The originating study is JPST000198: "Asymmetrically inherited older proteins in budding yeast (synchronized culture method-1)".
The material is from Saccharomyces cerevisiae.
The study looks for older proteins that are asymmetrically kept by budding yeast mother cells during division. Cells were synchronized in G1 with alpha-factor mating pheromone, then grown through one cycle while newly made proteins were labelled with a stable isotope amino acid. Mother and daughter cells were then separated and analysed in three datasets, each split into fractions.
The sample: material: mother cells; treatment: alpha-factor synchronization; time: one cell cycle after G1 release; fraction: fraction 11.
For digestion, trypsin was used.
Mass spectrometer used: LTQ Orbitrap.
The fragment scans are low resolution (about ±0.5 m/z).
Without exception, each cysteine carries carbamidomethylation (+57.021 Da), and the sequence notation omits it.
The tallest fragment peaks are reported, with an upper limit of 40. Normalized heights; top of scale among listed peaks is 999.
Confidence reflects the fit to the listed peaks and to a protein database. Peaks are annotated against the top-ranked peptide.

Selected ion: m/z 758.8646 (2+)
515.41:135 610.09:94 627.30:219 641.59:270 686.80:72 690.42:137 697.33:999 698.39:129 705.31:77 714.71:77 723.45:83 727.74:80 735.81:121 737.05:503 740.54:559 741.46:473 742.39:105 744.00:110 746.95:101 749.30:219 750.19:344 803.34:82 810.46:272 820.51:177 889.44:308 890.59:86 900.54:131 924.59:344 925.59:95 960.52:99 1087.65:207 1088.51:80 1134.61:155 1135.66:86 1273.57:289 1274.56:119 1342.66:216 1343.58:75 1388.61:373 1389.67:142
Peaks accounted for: y5+ 697.33; y6+ +L 810.46; y7+ +N 924.59; y8+ +Y 1087.65; y9+ +W 1273.57; y10+ +D 1388.61; b6+ 820.51; b10+ 1342.66; b5-NH3+ 690.42; b6-NH3+ 803.34; b7-NH3+ 900.54; precursor-H2O++ 750.19; y5+ iso1 698.39; y7+ iso1 925.59; y8+ iso1 1088.51; y9+ iso1 1274.56; b10+ iso1 1343.58; y10+ iso1 1389.67
ID: KDWYNLPFYDR
Conf.: 0.99
Modifications: none
Chemical formula: C73H97N17O19
Calculated monoisotopic mass: 1515.7147 Da
Intensity explained: 51%
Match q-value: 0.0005
From protein: Delta-1-pyrroline-5-carboxylate dehydrogenase, mitochondrial (PUT2, P07275)
Residues: 114-124